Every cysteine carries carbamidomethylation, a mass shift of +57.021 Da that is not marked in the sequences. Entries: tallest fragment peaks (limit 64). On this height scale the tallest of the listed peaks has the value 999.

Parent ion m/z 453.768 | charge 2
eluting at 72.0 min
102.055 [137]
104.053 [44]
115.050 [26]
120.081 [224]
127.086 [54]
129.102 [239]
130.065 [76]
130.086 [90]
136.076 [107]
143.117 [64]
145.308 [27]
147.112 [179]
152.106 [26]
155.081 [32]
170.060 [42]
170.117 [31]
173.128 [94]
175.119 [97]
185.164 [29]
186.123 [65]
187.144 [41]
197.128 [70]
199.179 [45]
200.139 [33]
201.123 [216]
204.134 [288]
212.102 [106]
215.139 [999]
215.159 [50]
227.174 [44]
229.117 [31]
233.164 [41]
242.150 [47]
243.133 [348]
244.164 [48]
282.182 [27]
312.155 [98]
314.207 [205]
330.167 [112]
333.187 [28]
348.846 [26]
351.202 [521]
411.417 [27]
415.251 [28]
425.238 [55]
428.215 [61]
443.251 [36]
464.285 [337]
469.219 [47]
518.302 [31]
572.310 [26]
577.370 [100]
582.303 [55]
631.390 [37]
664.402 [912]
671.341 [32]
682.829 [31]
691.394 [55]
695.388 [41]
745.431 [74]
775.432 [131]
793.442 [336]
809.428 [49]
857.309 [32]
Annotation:
mz,ion
102.055,Imm-E
120.081,Imm-F
129.102,y1-H2O+
130.086,y1-NH3+
147.112,y1+
173.128,SI-CO internal
186.123,y2-H2O+
199.179,IL-CO internal
201.123,SI internal
204.134,y2+
215.139,a2+
227.174,IL internal
243.133,b2+
312.155,b3-H2O+
314.207,SIL internal
330.167,b3+
351.202,y3+
415.251,a4+
425.238,b4-H2O+
443.251,b4+
464.285,y4+
577.370,y5+
664.402,y6+
775.432,y7-H2O+
793.442,y7+
Leading candidate: LESILFGK
Confidence in the match: 99%
Mods: none
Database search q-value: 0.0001
Source protein: U3 small nucleolar RNA-associated protein 18 homolog (AXG93_167s1380, A0A176WNC4)
Location: 32-39
Taxon: Marchantia polymorpha
Observed mass: 905.521 Da

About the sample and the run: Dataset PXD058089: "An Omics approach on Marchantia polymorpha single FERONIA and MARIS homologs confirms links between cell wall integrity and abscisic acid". Taxonomy: Marchantia polymorpha. Sample conditions: run type: fraction series; material: thallus with rhizoids; pooled conditions: Tak-1, Tak-2, Mpfer-1, Mpmri-1; extract: strong cation exchange fractionation; fraction: SCX fraction 7. Digest: trypsin. The spectra come from Q Exactive Plus, and fragmentation was by HCD.